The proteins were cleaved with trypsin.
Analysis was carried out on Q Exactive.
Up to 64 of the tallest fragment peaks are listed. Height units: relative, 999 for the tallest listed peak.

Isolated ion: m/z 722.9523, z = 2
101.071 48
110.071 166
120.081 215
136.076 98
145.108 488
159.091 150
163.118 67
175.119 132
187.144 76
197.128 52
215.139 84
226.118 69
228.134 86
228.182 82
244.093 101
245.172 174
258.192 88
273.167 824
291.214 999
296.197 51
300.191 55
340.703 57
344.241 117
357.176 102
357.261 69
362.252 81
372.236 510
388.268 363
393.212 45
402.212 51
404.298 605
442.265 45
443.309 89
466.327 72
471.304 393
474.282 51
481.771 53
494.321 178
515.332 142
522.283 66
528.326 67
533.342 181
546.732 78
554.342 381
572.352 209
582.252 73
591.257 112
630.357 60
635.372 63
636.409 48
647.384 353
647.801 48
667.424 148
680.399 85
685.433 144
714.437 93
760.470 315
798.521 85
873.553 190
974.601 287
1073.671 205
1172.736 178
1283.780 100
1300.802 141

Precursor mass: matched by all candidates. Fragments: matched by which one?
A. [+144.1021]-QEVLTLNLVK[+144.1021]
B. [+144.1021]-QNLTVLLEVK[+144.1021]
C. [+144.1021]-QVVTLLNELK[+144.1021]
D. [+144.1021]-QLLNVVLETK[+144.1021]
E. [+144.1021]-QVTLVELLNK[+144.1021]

The answer is [+144.1021]-QVVTLLNELK[+144.1021], option C. The b and y ions that match come to 4 for A, 3 for B, 15 for C, 3 for D and 7 for E.

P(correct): 99%
Fragment assignments:
101.071	immonium Q
145.108	cleaved tag
187.144	internal TL-CO
197.128	internal TL-H2O
215.139	internal TL
228.134	internal LN
244.093	internal NE
245.172	a1
273.167	b1
291.214	y1
300.191	internal VVT
344.241	a2
357.176	internal LNE
372.236	b2
404.298	y2
442.265	internal TLLN
443.309	a3
471.304	b3
515.332	y3-H2O
528.326	y8-H2O^2
533.342	y3
554.342	b4-H2O
572.352	b4
630.357	y4-NH3
647.384	y4
667.424	b5-H2O
685.433	b5
714.437	precursor-NH3^2
760.470	y5
798.521	b6
873.553	y6
974.601	y7
1073.671	y8
1172.736	y9